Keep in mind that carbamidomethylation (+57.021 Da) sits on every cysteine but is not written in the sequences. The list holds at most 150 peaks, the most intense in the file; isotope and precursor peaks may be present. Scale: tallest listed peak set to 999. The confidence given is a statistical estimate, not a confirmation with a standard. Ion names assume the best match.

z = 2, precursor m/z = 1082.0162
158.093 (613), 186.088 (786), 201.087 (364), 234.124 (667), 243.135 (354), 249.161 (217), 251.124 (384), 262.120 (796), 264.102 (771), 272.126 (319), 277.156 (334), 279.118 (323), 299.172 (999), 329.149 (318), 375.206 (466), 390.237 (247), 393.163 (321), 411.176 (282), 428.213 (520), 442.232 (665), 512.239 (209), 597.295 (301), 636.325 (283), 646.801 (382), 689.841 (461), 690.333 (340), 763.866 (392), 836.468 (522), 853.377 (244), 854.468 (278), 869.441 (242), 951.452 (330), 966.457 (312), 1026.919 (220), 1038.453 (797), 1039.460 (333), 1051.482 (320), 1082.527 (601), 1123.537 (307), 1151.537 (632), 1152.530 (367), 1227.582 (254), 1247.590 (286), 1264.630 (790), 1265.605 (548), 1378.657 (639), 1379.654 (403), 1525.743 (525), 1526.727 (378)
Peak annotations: 264.102 [y(2) +MN], 411.176 [y(3) +F], 186.088 [b(2) +NA], 299.172 [b(3) +I], 428.213 [b(4) +E], 1038.453 [b(9)], 1151.537 [b(10) +I], 1264.630 [b(11) +I], 1378.657 [b(12) +N], 689.841 [b(12) 2+], 1525.743 [b(13) +F], 393.163 [y(3)-H2O], 512.239 [b(5)-NH3], 1247.590 [b(11)-NH3], 158.093 [a(2)], 1123.537 [a(10)], 234.124 [NF-CO internal], 243.135 [IE internal], 251.124 [FM-CO internal], 262.120 [NF internal], 279.118 [FM internal], 375.206 [INF internal], 1039.460 [b(9) isotope], 1152.530 [b(10) isotope], 1379.654 [b(12) isotope]
Putative peptide: NAIETQDEHIINFLNFMN [99%]
Mods: none | Theoretical neutral mass: 2162.0103 Da | Error: +3.5 ppm | Matched intensity: 61% | Observed mass: 2162.018 Da | Residues whose order the peaks leave open: N1-A2, T5-H9, L14-N15, M17-N18

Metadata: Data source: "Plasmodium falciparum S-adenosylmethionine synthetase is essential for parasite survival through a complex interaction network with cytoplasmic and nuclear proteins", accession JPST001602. Sample details: organism: Plasmodium falciparum; strain: NF54; extract: streptavidin pull-down of biotinylated proteins; method: nanoLC-MS/MS Orbitrap Exploris 480 DDA positive mode. Protease: trypsin. Acquired with HCD fragmentation.